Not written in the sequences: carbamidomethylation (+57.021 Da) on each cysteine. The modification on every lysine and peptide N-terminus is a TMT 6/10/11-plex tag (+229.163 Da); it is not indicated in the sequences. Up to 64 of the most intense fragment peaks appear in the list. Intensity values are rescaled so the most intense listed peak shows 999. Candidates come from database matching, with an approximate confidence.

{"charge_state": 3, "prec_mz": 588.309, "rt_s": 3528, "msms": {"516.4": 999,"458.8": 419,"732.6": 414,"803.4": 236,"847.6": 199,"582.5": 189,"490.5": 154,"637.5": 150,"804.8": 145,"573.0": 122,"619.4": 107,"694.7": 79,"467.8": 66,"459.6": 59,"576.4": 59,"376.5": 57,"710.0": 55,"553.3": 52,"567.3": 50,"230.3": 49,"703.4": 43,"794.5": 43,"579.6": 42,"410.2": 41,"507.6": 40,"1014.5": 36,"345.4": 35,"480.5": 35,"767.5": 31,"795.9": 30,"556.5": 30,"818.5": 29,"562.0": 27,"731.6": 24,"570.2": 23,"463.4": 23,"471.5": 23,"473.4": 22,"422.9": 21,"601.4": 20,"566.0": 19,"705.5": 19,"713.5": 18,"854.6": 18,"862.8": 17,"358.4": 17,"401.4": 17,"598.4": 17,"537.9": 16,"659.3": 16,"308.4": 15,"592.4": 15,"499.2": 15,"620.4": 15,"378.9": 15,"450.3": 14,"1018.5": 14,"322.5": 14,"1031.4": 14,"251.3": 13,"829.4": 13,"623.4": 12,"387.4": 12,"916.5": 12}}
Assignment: DRNWDDIENK
Match confidence: high, 99%
Intensity explained: 66%
Bonds covered: 6 of 9
Neutral mass: 1761.905 Da
Stretches of unproven order: R2-D5
What each peak is: {"345.4": "b1", "376.5": "y1", "458.8": "b5++", "490.5": "y2", "516.4": "b6++", "573.0": "b7++", "582.5": "parent-H2O+++", "601.4": "y3-H2O", "619.4": "y3", "620.4": "y3 iso1", "637.5": "b8++", "694.7": "b9++", "710.0": "y9++", "732.6": "y4", "847.6": "y5", "1014.5": "b6-NH3"}

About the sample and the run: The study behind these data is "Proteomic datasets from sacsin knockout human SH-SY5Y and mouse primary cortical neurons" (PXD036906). Sample species: Mus musculus. The protease here was trypsin. Fragmentation | CID. The fragment scans are low resolution (about ±0.5 m/z).